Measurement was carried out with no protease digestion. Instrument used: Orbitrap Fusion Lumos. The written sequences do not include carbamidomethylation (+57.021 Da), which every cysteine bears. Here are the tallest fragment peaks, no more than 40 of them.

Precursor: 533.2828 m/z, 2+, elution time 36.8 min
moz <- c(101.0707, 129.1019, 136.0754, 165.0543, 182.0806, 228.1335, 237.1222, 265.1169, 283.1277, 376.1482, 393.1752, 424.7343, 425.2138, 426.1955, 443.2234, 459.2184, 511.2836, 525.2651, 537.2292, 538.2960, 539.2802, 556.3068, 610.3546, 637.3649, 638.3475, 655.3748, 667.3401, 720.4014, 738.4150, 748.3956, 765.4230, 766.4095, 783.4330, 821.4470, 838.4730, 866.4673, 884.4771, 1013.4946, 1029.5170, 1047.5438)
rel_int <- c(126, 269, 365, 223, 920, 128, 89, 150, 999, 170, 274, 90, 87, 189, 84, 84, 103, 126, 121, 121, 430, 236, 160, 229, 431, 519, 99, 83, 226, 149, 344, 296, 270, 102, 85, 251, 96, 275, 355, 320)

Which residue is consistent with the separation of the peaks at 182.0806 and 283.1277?
The two peaks differ by 101.0471; this matches threonine (T), residue mass 101.0477.

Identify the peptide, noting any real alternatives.
QGKEIVQTY
Confidence in the match: 99%
Close rivals: none

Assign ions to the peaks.
y1 +Y at 182.08; y2 +T at 283.13; b4 at 443.22; b5 +I at 556.31; b6 +V at 655.37; b7 +Q at 783.43; b8 +T at 884.48; y2-H2O at 265.12; y3-H2O at 393.18; b4-H2O at 425.21; b4-NH3 at 426.20; b5-H2O at 538.30; b5-NH3 at 539.28; b6-H2O at 637.36; b6-NH3 at 638.35; b7-H2O at 765.42; b7-NH3 at 766.41; b8-H2O at 866.47; a1 at 101.07; int. VQ at 228.13; imm Y at 136.08

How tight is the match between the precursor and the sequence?
We calculate m/z 533.2824, so the error is +0.8 ppm.

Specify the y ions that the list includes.
y1 and y2.